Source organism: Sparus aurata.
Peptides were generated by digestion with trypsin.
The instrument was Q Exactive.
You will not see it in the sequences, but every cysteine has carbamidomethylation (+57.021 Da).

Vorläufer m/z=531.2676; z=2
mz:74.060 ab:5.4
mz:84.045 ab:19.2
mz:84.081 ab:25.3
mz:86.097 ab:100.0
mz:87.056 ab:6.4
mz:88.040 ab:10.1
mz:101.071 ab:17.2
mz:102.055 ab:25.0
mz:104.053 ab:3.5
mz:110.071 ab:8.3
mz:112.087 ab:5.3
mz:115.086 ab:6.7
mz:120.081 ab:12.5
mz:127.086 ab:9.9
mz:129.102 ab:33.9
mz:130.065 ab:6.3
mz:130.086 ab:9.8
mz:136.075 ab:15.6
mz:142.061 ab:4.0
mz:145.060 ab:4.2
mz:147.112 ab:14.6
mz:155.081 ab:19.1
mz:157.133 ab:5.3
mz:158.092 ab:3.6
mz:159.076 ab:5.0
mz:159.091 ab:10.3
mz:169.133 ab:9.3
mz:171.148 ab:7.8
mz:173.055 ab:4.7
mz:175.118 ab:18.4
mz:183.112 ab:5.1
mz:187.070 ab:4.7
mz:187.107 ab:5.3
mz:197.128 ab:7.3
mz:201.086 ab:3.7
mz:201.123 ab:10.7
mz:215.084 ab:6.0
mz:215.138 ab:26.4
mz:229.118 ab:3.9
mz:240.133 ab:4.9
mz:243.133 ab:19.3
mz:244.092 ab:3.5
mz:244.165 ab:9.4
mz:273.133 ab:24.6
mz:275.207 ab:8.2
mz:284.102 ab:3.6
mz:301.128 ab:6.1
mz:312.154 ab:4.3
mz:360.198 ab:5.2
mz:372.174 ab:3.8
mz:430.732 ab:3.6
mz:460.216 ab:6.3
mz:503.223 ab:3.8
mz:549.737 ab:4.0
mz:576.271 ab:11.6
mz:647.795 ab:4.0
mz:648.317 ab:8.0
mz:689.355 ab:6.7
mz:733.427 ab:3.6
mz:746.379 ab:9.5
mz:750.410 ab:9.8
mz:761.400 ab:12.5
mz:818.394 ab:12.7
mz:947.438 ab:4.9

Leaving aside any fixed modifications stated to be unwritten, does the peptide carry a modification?
Modifications to report: none.

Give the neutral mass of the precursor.
1060.521 Da [(m/z − 1.00728) × 2].

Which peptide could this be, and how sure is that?
1. NWIEDEKK - 99%

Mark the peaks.
86.097: L/I immonium, 129.102: y1-H2O, 84.081: K-NH3 immonium, 102.055: E immonium, 273.133: a2, 84.045: E-H2O immonium, 147.112: y1, 761.400: y6, 159.091: W immonium, 88.040: D immonium, 130.086: y1-NH3, 275.207: y2, 648.317: y5, 87.056: a1, 301.128: b2, 284.102: b2-NH3